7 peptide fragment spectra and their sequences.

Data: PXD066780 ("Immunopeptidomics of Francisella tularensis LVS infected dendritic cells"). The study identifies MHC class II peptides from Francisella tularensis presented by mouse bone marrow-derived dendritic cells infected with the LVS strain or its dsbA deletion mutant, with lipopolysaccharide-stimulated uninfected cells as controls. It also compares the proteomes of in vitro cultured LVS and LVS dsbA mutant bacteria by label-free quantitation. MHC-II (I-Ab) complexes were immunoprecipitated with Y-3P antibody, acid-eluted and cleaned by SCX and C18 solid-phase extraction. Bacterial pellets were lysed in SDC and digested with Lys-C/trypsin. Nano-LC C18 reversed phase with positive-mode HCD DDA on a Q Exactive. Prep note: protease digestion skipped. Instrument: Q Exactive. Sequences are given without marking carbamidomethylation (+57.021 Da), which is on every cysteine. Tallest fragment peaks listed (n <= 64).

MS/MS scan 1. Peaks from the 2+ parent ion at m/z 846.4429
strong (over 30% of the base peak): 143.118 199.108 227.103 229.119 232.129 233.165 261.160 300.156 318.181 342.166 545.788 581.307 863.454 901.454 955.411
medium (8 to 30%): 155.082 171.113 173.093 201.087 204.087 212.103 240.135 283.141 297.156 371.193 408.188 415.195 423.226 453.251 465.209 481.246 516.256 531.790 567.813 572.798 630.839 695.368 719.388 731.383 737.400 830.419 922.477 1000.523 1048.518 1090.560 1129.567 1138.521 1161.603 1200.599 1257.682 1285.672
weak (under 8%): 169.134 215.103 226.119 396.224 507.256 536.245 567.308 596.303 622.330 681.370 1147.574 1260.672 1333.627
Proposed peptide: IFGYKQQGPAAVEAVN
Reliability: very high
Runners-up: none close
Intensity explained: 42%
Measured neutral mass: 1690.871 Da
Explained peaks:
  232.13 y(2)
  261.16 b(2)
  318.18 b(3)
  481.25 b(4)
  737.40 b(6)
  922.48 b(8)
  1090.56 b(10)
  545.79 b(10)++
  1161.60 b(11)
  581.31 b(11)++
  1260.67 b(12)
  630.84 b(12)++
  695.37 b(13)++
  215.10 y(2)-NH3
  719.39 b(6)-H2O
  572.80 b(11)-NH3++
  622.33 b(12)-NH3++
  233.17 a(2)
  453.25 a(4)
  226.12 int. GPA
  240.14 int. PAA
  283.14 int. QGP
  297.16 int. GPAA
  300.16 int. AVE
  371.19 int. AAVE

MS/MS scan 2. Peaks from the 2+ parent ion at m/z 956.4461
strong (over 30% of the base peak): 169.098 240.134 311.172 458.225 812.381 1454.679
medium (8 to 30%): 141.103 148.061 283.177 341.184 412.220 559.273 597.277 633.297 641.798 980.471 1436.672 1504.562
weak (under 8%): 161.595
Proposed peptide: APAADKEEPASGSAATPAAAE
Reliability: high
Runners-up: none close
Intensity explained: 91%
Measured neutral mass: 1910.878 Da
Explained peaks:
  148.06 y(1)
  458.23 y(5)
  559.27 y(6)
  169.10 b(2)
  240.13 b(3)
  311.17 b(4)
  812.38 b(8)
  980.47 b(10)
  641.80 b(14)++
  1454.68 b(16)
  597.28 b(13)-H2O++
  1436.67 b(16)-H2O
  141.10 a(2)
  283.18 a(4)
  341.18 int. AATP

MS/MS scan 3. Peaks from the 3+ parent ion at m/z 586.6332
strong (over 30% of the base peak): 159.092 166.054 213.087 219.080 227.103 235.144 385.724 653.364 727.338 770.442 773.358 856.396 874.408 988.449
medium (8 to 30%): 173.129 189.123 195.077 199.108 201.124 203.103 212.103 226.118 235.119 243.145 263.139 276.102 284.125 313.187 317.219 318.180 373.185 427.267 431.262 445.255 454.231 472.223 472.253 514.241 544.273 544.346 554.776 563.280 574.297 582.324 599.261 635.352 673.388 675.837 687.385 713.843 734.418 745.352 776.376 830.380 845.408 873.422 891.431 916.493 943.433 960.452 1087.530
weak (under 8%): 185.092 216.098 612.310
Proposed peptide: DIRSDWTNPEINKAV
Reliability: very high
Runners-up: none close
Intensity explained: 44%
Measured neutral mass: 1756.878 Da
Explained peaks:
  189.12 y(2)
  317.22 y(3)
  431.26 y(4)
  544.35 y(5)
  673.39 y(6)
  770.44 y(7)
  385.72 y(7)++
  472.25 b(4)
  773.36 b(6)
  874.41 b(7)
  988.45 b(8)
  856.40 b(7)-H2O
  599.26 b(10)-NH3++
  776.38 b(13)-H2O++
  201.12 a(2)
  960.45 a(8)
  427.27 int. INKA
  454.23 int. NPEI
  582.32 int. PEINK
  653.36 int. PEINKA
  159.09 W immonium

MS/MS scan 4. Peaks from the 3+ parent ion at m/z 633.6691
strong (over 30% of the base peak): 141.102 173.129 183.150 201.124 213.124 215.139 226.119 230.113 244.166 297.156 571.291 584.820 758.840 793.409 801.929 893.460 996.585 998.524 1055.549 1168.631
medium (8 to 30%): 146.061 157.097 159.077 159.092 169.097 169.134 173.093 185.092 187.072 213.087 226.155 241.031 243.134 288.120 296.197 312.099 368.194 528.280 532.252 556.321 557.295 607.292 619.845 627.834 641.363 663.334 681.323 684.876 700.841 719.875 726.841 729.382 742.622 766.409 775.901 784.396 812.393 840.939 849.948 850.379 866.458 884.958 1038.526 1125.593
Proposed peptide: APQAYSLIGPEVRGSEPK
Reliability: very high
Runners-up: none close
Intensity explained: 36%
Measured neutral mass: 1897.985 Da
Explained peaks:
  244.17 y(2)
  1055.55 y(10)
  528.28 y(10)++
  1168.63 y(11)
  584.82 y(11)++
  641.36 y(12)++
  684.88 y(13)++
  766.41 y(14)++
  801.93 y(15)++
  169.10 b(2)
  297.16 b(3)
  368.19 b(4)
  998.52 b(10)
  226.16 y(2)-H2O
  1038.53 y(10)-NH3
  793.41 y(15)-NH3++
  141.10 a(2)

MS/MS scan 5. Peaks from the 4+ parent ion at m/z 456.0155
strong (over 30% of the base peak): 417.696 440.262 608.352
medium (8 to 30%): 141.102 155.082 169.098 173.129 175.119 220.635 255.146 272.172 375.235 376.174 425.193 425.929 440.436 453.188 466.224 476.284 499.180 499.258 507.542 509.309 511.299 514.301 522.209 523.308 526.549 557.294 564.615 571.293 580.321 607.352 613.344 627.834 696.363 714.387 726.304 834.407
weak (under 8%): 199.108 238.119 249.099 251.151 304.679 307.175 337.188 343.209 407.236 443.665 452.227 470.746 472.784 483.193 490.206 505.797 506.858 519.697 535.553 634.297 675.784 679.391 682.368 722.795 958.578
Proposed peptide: KTVKSFVGPTPAPAPAPR
Reliability: very high
Runners-up: none close
Intensity explained: 34%
Measured neutral mass: 1820.033 Da
Explained peaks:
  175.12 y(1)
  272.17 y(2)
  343.21 y(3)
  440.26 y(4)
  220.64 y(4)++
  511.30 y(5)
  608.35 y(6)
  304.68 y(6)++
  679.39 y(7)
  472.78 b(9)++
  523.31 b(10)++
  607.35 b(12)++
  255.15 y(2)-NH3
  514.30 b(10)-H2O++
  337.19 int. PAPA

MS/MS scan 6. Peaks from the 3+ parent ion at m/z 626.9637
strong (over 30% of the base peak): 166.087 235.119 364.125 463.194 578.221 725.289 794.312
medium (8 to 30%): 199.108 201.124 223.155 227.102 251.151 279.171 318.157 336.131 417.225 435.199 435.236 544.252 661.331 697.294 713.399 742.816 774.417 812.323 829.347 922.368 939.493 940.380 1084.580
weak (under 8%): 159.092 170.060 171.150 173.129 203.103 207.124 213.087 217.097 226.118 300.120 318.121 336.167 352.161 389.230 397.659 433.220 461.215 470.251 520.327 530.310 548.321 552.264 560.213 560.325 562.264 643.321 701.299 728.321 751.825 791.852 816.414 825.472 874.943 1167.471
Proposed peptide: (-17.03)-QDHVDFSQPEPHTVLF
Reliability: very high
Runners-up: none close
Intensity explained: 78%
Measured neutral mass: 1877.869 Da
Explained peaks:
  166.09 y(1)
  279.17 y(2)
  713.40 y(6)
  939.49 y(8)
  470.25 y(8)++
  364.13 b(3)
  463.19 b(4)
  578.22 b(5)
  725.29 b(6)
  812.32 b(7)
  940.38 b(8)
  560.21 b(5)-H2O
  794.31 b(7)-H2O
  397.66 b(7)-H2O++
  922.37 b(8)-H2O
  791.85 b(14)-H2O++
  336.13 a(3)
  435.20 a(4)
  697.29 a(6)
  173.13 int. TV-CO
  199.11 int. PE-CO
  201.12 int. TV
  207.12 int. PH-CO
  226.12 int. QP
  227.10 int. PE
  235.12 int. PH
  318.16 int. PHT-H2O
  336.17 int. PHT
  352.16 int. DHV
  435.24 int. PHTV
  461.22 int. PEPH
  548.32 int. PHTVL
  562.26 int. PEPHT
  661.33 int. PEPHTV

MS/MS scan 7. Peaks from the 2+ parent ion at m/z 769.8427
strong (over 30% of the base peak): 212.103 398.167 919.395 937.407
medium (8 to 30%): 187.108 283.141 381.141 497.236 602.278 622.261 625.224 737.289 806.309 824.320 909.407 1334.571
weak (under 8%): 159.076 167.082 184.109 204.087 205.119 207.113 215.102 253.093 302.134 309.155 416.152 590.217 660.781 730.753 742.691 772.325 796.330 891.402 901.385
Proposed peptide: FSSYHDSIPNADVS
Reliability: high
Runners-up: none close
Intensity explained: 85%
Measured neutral mass: 1537.671 Da
Explained peaks:
  205.12 y(2)
  602.28 y(6)
  622.26 b(5)
  737.29 b(6)
  824.32 b(7)
  937.41 b(8)
  1334.57 b(12)
  187.11 y(2)-H2O
  302.13 y(3)-H2O
  806.31 b(7)-H2O
  919.40 b(8)-H2O
  207.11 a(2)
  796.33 a(7)
  909.41 a(8)
  184.11 int. PN-CO
  212.10 int. PN
  215.10 int. DV
  253.09 int. HD
  283.14 int. PNA
  398.17 int. PNAD
  497.24 int. PNADV